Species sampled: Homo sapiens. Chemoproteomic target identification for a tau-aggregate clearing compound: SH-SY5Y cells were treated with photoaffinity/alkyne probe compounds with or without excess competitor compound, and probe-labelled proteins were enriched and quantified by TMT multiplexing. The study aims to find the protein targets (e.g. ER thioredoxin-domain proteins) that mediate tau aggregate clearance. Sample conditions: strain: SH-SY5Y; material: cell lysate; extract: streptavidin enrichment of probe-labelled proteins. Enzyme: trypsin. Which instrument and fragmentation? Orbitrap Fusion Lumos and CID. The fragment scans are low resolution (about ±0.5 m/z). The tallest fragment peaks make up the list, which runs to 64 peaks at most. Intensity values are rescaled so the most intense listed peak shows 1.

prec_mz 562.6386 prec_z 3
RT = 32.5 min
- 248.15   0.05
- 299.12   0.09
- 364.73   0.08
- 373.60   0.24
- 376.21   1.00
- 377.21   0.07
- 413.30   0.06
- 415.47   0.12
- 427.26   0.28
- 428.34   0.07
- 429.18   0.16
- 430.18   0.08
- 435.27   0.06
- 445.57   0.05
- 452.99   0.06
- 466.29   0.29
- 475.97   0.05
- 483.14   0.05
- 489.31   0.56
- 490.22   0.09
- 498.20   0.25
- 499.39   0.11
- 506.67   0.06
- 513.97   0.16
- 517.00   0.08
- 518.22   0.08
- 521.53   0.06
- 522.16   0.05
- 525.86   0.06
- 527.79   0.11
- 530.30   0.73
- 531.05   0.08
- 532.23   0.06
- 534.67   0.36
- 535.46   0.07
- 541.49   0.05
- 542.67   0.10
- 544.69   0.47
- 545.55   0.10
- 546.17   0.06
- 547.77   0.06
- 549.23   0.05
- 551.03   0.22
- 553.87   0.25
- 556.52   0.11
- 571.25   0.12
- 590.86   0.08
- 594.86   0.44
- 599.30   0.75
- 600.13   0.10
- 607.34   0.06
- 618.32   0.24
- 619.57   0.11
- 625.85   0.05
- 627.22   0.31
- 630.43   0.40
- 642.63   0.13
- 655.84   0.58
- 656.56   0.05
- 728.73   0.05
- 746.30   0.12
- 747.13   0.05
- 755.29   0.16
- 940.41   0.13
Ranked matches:
1. VQAQAEQGQQELK[TMT6plex] - confident, 99%
Formula: C68[13C]4H121N20[15N]O25 | Monoisotopic mass: 1684.8947 Da | Error: -0.4 ppm | Bond coverage: 9 of 12 | Protein match: Kinesin-like protein KIFC1 (KIFC1, Q9BW19) | Position in protein: 195-207 | Species: Homo sapiens | Measured neutral mass: 1684.894 Da | Order not fixed by the main ion series: V1-A3, G8-Q9
Peak assignments: y1 376.21 | b11 2+ 599.30 | y7 2+ 530.30 | b12 2+ 655.84 | y2 489.31 | y8 2+ 594.86 | y9 2+ 630.43 | b10 2+ 534.67 | b6 627.22 | y6 2+ 466.29 | b4 427.26 | b5 498.20 | y3 618.32 | y4 2+ 373.60 | b7 755.29 | b9 940.41 | y4 746.30 | precursor-H2O 3+ 556.52 | b5 iso1 499.39 | y2 iso1 490.22 | b3 299.12 | b4 iso1 428.34 | y1 iso1 377.21 | y4 iso1 747.13